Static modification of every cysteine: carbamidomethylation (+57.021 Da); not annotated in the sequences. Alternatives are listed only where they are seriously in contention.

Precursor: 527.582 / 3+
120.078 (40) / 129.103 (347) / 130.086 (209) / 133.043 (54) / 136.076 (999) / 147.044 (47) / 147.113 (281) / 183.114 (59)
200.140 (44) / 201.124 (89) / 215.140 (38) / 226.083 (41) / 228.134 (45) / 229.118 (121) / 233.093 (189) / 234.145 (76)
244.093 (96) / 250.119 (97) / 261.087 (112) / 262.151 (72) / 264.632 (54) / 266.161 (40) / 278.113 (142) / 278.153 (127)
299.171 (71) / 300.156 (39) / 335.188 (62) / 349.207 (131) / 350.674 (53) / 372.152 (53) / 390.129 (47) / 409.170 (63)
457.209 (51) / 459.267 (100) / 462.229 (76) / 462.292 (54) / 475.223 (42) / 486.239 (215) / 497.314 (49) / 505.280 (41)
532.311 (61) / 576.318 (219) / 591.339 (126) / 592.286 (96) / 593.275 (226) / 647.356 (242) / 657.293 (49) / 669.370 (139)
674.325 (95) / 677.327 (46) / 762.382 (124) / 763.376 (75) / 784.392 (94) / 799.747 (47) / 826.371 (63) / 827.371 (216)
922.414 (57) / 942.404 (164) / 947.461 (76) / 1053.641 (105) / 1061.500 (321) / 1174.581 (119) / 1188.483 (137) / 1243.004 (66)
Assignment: YNELNYDHANLSK
ID confidence: 99%
Modifications: none
Taxon: Plasmodium falciparum
Observed mass: 1579.724 Da
Order taken from the database: Y1-N2, A9-L11
Fragment assignments:
147.113 → y1
234.145 → y2
532.311 → y5
669.370 → y6
335.188 → y6++
784.392 → y7
947.461 → y8
1061.500 → y9
1174.581 → y10
278.113 → b2
129.103 → y1-H2O
130.086 → y1-NH3
261.087 → b2-NH3
390.129 → b3-NH3
250.119 → a2
299.171 → internal ANL
136.076 → imm Y
Probably co-isolated: HKFDECDAANIMK (3+, m/z 526.91): b2 266.161, y2 278.153, y4 505.280, y5 576.318, y6 647.356, y7 762.382, y8 922.414

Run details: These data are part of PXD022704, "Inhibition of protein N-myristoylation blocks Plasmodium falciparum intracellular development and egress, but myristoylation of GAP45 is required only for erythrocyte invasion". organism=Plasmodium falciparum 3D7. The study tests how inhibiting N-myristoyltransferase with IMP-1002 during schizogony affects protein myristoylation in synchronized blood-stage Plasmodium falciparum. Parasites were metabolically labelled with the myristic acid analogue YnMyr for 11 hours (34 to 45 hours post-invasion) in the presence of IMP-1002 or DMSO. Labelled proteins were click-tagged, enriched on neutravidin and quantified label-free, with 3 biological replicates each injected 3 times. Experimental condition: strain: 3D7; material: schizont-stage parasites (saponin-lysed infected erythrocytes); treatment: vehicle (DMSO); time: 11 hours labelling, 34 to 45 hours post-invasion; medium: RPMI 1640 with Albumax II; extract: YnMyr-labelled proteins, neutravidin enriched. Proteins were digested with trypsin. Note that the instrument was Q Exactive.